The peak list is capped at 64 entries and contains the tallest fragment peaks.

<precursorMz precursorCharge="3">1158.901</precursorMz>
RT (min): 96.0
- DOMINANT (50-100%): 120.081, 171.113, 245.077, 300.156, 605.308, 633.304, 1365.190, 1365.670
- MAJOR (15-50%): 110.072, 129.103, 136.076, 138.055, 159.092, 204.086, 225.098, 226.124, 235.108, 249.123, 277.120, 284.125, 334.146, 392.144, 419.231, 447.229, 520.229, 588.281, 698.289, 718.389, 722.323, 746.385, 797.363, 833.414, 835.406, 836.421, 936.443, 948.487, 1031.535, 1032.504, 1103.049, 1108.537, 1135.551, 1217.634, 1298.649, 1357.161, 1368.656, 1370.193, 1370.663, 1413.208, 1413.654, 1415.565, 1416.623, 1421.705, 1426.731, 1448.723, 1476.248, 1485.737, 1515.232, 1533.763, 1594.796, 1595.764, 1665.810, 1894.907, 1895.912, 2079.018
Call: LGEFWLGNDNIHALTAQGTSELRVDLVDFED
Estimated probability: 90%
Explained intensity: 41% | Bond coverage: 8 of 30 | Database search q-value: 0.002 | Protein: Ficolin-2 (FCN2, Q15485) | Protein positions: 170-200 | Neutral mass: 3473.681 Da | Specificity: one end was not made by the enzyme
Fragment matches:
y17 1894.91
y19 +AL 2079.02
y20²⁺ +H 1108.54
y26²⁺ 1421.71
b2 +LG 171.11
b3 +E 300.16
b4 +F 447.23
b5 +W 633.30
b6 +L 746.39
y2-H2O 245.08
y3-H2O 392.14
y26-NH3²⁺ 1413.21
a4 419.23
a5 605.31
a6 718.39
imm(H) 110.07
imm(F) 120.08
imm(W) 159.09
y17 13C 1895.91

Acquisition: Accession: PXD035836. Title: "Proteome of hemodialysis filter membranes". The sample material stems from Homo sapiens. The sample: material: hemodialysis membrane eluate; clinical group: end stage renal disease; treatment: hemodialysis; extract: chaotropic buffer elution; time: day 5; method: Orbitrap Exploris 480 with FAIMS. Digested with trypsin. Fragmentation used: HCD.